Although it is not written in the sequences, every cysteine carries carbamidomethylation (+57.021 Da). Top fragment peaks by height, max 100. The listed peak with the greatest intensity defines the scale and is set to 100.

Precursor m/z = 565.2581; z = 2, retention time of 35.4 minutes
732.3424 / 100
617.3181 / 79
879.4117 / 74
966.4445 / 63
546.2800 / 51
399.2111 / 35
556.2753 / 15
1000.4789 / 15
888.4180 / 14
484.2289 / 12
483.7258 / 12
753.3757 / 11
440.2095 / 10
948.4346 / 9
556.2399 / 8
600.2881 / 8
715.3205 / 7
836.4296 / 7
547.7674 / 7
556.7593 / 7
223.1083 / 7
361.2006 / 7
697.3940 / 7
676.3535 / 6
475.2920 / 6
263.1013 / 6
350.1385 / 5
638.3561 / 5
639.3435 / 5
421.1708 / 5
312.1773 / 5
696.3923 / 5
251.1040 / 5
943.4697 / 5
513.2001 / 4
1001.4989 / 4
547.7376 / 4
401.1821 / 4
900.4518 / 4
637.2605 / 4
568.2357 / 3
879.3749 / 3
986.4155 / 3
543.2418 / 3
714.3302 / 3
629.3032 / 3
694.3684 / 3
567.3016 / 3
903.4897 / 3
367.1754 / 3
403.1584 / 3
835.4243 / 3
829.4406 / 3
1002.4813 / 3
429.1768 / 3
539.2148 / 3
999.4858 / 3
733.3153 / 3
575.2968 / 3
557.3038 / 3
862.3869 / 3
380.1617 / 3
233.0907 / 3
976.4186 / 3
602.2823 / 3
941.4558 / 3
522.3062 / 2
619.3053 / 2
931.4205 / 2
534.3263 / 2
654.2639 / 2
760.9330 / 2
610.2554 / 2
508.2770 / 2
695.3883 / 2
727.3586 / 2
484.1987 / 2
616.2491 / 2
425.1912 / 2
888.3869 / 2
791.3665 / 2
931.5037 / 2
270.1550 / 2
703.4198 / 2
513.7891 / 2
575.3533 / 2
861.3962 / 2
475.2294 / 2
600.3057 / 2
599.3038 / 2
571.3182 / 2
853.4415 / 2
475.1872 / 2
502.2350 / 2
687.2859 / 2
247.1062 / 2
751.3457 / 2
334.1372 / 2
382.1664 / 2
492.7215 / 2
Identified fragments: a2 = 223.1083; b2-H2O = 233.0907; b2 = 251.1040; int. FD = 263.1013; y2 = 312.1773; b3-H2O = 380.1617; y3 = 399.2111; int. SFDA = 421.1708; y7++ = 440.2095; y8++ = 483.7258; y8++ isotope = 484.2289; b4 = 513.2001; y4 = 546.2800; y5-H2O = 599.3038; y5-NH3 = 600.2881; y5 = 617.3181; y6-H2O = 714.3302; y6-NH3 = 715.3205; y6 = 732.3424; y7-H2O = 861.3962; y7-NH3 = 862.3869; y7 = 879.4117; y8-H2O = 948.4346; y8 = 966.4445
What it could be:
  YSFDAFSHR: 0.99
Mods: none
Chemical formula: C52H68N14O15
Precursor mass error: +2.5 ppm
Explained intensity: 64%
Bonds covered: 7 of 8
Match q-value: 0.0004
Neutral mass: 1128.502 Da

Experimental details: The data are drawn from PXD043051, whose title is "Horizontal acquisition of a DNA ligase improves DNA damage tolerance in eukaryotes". This one is from Adineta vaga. Experimental condition: material: whole animal soluble protein extract. Digestion of the proteins employed trypsin. Acquired on timsTOF Pro.